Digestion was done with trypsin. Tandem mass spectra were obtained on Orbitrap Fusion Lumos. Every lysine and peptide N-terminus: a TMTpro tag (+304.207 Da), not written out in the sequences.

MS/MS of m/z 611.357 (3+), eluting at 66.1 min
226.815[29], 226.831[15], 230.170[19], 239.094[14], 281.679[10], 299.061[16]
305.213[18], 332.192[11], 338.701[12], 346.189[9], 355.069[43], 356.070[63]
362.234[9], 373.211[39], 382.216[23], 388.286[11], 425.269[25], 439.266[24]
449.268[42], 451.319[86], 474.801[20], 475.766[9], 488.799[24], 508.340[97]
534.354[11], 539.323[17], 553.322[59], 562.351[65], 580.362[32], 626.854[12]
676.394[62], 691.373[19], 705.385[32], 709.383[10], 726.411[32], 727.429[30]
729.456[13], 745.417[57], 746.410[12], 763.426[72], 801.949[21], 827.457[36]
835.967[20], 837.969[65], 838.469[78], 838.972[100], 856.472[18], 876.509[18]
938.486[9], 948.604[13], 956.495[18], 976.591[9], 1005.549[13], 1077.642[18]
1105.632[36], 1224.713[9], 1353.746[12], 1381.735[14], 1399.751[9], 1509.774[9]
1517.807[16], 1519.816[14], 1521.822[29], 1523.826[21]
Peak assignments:
y2-H2O++: 281.679
whole tag: 305.213
b5++: 439.266
y1: 451.319
b6++: 488.799
b7++: 553.322
y2-H2O: 562.351
y2: 580.362
b8++: 626.854
b9++: 691.373
y3: 727.429
b4-NH3: 729.456
y4-H2O: 838.469
y4: 856.472
b6: 976.591
a7: 1077.642
b7: 1105.632
y9-H2O: 1353.746
b9: 1381.735
Peptide call: RVVSMVEFEK
ID confidence: firm
Elemental formula: C70[13C]14H140N16[15N]4O22S | Cleavages seen: 5 of 9 | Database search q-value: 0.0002 | Stretches of unproven order: R1-M5